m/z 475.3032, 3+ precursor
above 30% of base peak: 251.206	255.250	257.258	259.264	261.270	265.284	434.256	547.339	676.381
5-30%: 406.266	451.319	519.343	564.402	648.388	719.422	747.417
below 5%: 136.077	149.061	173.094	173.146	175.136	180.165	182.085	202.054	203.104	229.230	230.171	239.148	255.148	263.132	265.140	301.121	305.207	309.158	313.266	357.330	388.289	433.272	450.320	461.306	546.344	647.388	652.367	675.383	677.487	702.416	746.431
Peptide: (tmtpro)-ELEALLK(tmtpro) (99%)
Protein's organism: Cricetulus griseus; Measured neutral mass: 1422.888 Da
Assigned peaks: y1 +K(tmtpro) (451.32), y2 +L (564.40), y3 +L (677.49), b1 +(tmtpro)-E (434.26), b2 +L (547.34), b3 +E (676.38), b4 +A (747.42), a2 (519.34), a3 (648.39), a4 (719.42)

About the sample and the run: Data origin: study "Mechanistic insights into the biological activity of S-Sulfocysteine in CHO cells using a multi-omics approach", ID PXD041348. The sample analysed here came from Cricetulus griseus. Conditions of this sample: run type: fraction series; strain: CHO-K1 GS; material: cells; extract: tryptic peptides, high pH reversed-phase fraction; fraction: fraction 3. The digest was prepared with trypsin. The instrument was timsTOF Pro.